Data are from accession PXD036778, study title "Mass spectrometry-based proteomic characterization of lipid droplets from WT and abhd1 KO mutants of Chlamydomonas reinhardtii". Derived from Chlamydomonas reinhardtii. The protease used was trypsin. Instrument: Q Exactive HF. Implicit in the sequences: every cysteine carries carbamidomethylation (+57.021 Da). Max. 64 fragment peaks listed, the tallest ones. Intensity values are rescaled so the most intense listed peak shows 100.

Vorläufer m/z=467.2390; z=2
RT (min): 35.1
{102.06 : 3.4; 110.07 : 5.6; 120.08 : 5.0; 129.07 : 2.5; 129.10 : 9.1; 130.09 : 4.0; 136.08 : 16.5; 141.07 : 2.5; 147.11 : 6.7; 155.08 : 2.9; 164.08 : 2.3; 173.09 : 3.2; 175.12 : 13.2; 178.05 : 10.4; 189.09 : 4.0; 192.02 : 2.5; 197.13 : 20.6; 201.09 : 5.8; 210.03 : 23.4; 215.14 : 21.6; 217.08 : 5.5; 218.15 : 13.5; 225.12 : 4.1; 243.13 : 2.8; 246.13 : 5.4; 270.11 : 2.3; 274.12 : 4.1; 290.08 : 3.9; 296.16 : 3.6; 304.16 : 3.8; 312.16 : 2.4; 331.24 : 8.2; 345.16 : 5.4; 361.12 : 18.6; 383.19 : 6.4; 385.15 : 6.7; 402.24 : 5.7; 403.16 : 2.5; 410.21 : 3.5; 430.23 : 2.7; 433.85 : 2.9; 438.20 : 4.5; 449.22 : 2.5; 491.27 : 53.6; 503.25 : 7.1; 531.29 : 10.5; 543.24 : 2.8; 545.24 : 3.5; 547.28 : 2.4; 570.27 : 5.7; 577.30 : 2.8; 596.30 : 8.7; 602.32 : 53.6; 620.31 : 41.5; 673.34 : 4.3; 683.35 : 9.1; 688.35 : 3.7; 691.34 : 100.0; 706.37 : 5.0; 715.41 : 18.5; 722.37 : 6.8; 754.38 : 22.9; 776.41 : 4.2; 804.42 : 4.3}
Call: ELAECLAK
Assignment confidence: very high
Molecular formula: C39H68N10O14S; Calculated mass: 932.4637 Da; Intensity explained: 51%; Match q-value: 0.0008; Measured neutral mass: 932.463 Da; Termini: one end was not made by the enzyme; Stretches of unproven order: E1-L2
Labelled peaks: 147.11: y1; 218.15: y2; 331.24: y3; 491.27: y4; 620.31: y5; 691.34: y6; 243.13: b2; 129.10: y1-H2O; 130.09: y1-NH3; 673.34: y6-H2O; 225.12: b2-H2O; 296.16: b3-H2O; 102.06: a1; 215.14: a2; 173.09: int(AE-CO); 201.09: int(AE); 246.13: int(CL-CO); 274.12: int(CL); 290.08: int(EC); 345.16: int(CLA); 361.12: int(AEC); 385.15: int(ECL-H2O); 403.16: int(ECL)